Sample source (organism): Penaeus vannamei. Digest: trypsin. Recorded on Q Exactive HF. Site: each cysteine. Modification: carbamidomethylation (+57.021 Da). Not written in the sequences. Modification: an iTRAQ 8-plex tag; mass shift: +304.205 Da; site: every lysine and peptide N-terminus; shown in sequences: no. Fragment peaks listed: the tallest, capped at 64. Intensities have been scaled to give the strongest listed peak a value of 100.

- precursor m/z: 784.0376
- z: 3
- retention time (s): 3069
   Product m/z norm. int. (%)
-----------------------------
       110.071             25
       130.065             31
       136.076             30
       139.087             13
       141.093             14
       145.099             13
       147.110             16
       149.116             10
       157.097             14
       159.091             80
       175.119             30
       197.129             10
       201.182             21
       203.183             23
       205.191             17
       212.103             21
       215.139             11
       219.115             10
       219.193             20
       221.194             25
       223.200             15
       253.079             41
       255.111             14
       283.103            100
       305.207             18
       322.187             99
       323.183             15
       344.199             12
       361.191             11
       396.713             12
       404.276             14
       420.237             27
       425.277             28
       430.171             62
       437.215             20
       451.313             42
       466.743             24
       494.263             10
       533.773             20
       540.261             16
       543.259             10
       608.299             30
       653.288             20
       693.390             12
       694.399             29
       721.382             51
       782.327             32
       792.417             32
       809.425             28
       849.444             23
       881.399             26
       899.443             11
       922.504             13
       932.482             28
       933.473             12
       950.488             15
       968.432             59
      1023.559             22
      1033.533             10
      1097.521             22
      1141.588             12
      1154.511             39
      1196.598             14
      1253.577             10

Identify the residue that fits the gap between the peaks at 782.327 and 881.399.
Spacing 99.072 -> valine (V), residue mass 99.068.

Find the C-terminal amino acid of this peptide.
That is arginine (R).

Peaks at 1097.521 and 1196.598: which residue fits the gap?
The gap equals 99.077 and corresponds to valine (V), which has a residue mass of 99.068.

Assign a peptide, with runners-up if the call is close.
  DMGLAGTM(ox)VWSVETDDFR, probability 0.99

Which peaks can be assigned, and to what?
- y1, 175.119
- y2, 322.187
- y3, 437.215
- y3++, 219.115
- y5, 653.288
- y6, 782.327
- y7, 881.399
- y8, 968.432
- y9, 1154.511
- y10, 1253.577
- b1, 420.237
- b3, 608.299
- b4, 721.382
- b5, 792.417
- b6, 849.444
- b7, 950.488
- b8, 1097.521
- b9, 1196.598
- b7-H2O, 932.482
- b8-CH4SO, 1033.533
- a4, 693.390
- Imm-W, 159.091

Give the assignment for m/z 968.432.
The ion observed at m/z 968.432 is y8. It represents the last 8 residues (SVETDDFR), charge 1+.

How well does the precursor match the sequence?
The mass error is -0.6 ppm, as the calculated m/z is 784.0381.

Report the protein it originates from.
Chitinase (C7M84_014266, A0A3R7LZP9), residues 328 to 345.